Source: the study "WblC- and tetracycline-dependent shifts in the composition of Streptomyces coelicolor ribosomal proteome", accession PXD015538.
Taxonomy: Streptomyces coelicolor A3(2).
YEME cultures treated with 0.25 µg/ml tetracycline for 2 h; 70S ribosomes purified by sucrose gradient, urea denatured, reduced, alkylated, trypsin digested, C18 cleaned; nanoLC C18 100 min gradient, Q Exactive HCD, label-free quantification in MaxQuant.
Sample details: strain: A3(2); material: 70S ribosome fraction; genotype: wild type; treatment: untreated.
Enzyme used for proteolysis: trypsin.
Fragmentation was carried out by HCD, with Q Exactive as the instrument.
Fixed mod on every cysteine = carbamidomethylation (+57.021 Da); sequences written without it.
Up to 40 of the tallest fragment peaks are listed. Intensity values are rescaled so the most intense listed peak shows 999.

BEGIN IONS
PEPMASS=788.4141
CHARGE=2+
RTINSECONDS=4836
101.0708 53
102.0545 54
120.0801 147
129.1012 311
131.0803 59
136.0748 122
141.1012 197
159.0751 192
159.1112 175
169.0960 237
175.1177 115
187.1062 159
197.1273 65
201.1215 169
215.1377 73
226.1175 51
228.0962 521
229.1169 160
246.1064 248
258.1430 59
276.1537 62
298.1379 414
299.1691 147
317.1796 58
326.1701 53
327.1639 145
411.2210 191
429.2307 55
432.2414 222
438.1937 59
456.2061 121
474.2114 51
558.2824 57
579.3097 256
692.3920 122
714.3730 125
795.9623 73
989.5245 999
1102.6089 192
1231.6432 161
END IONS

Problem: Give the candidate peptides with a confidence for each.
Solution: TGSVELPAEIFGVEK
Estimated confidence: confident, 99%

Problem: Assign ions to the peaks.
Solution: E immonium = 102.05, F immonium = 120.08, y1-H2O = 129.10, a2 = 131.08, internal PA-CO = 141.10, b2 = 159.08, internal SV-CO = 159.11, internal PA = 169.10, internal SV = 187.11, internal VE-CO = 201.12, b3-H2O = 228.10, internal VE = 229.12, b3 = 246.11, y2-H2O = 258.14, y2 = 276.15, internal PAE = 298.14, b4-H2O = 327.16, y7++ = 411.22, internal SVEL = 429.23, y4 = 432.24, b5-H2O = 456.21, b5 = 474.21, y5 = 579.31, y6 = 692.39, y9 = 989.52, y10 = 1102.61, y11 = 1231.64

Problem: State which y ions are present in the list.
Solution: y2, y4, y5, y6, y7, y9, y10 and y11.

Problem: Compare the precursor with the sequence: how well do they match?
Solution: The computed m/z is 788.4169; the error is therefore -3.5 ppm.

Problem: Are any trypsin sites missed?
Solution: None were missed.